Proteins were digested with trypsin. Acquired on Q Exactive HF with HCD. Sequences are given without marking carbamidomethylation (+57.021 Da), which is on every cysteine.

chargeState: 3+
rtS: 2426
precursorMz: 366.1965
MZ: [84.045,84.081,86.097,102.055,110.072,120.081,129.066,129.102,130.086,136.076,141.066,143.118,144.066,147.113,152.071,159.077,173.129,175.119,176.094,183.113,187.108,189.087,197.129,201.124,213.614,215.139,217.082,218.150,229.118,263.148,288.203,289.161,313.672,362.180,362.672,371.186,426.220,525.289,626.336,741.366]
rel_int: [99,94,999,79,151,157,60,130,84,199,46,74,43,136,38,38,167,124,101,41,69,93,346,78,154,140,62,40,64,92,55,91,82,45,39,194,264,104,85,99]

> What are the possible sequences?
{"ELIDTVHNR": "confident, 99%"}

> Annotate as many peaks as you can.
immonium E-H2O (84.045), immonium L/I (86.097), a1 (102.055), immonium H (110.072), int(TV-CO) (173.129), y1 (175.119), int(TV-H2O) (183.113), int(DT-CO) (189.087), int(TV) (201.124), y3^2 (213.614), a2 (215.139), int(DT) (217.082), int(ID) (229.118), y4^2 (263.148), y2 (289.161), y5^2 (313.672), y6-H2O^2 (362.180), y6-NH3^2 (362.672), y6^2 (371.186), y3 (426.220), y4 (525.289), y5 (626.336), y6 (741.366)